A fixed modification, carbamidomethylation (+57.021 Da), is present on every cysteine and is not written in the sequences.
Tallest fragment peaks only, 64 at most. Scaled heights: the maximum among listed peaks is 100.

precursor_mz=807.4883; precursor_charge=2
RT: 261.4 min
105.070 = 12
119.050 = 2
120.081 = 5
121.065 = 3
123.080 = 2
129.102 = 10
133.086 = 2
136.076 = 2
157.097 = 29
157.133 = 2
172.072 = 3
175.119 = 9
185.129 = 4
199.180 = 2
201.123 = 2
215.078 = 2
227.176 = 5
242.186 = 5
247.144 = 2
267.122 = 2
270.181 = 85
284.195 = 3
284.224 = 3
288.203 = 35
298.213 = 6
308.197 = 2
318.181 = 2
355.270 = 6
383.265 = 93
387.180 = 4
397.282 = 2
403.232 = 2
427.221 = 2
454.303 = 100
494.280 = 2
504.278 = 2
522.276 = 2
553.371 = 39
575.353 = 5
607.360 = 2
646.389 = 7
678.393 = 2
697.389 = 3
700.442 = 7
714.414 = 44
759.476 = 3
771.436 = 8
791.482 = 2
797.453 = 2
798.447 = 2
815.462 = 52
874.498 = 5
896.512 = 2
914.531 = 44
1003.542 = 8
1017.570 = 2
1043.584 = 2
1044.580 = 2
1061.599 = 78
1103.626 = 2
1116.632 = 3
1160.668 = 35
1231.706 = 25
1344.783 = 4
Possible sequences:
1. [Carbamyl]-LLLAVFVTPLTDLR: near certain
Monoisotopic mass: 1612.9552 Da; Error: +4.2 ppm; Intensity explained: 89%; Bonds covered: 12 of 13; Source protein: DNA mismatch repair protein Msh2 (MSH2, P43246); Residues: 431-444; Precursor neutral mass: 1612.962 Da
Annotated peaks:
- 175.119: y(1)
- 288.203: y(2)
- 403.232: y(3)
- 504.278: y(4)
- 714.414: y(6)
- 815.462: y(7)
- 914.531: y(8)
- 1061.599: y(9)
- 1160.668: y(10)
- 1231.706: y(11)
- 1344.783: y(12)
- 157.097: b(1)
- 270.181: b(2)
- 383.265: b(3)
- 454.303: b(4)
- 553.371: b(5)
- 700.442: b(6)
- 697.389: y(6)-NH3
- 797.453: y(7)-H2O
- 896.512: y(8)-H2O
- 1043.584: y(9)-H2O
- 1044.580: y(9)-NH3
- 129.102: a(1)
- 242.186: a(2)
- 355.270: a(3)
- 157.133: LA-CO internal
- 185.129: LA internal
- 199.180: LL-CO internal
- 201.123: VT internal
- 227.176: LL internal
- 247.144: VF internal
- 284.195: LAV internal
- 298.213: LLA internal
- 318.181: AVF internal
- 397.282: LLAV internal
- 427.221: PLTD internal
- 120.081: immonium F

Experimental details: Species of origin: Homo sapiens. Recorded for this sample: material: cell line; strain: SNU119. Protease for the digest: trypsin. Fragmented using HCD.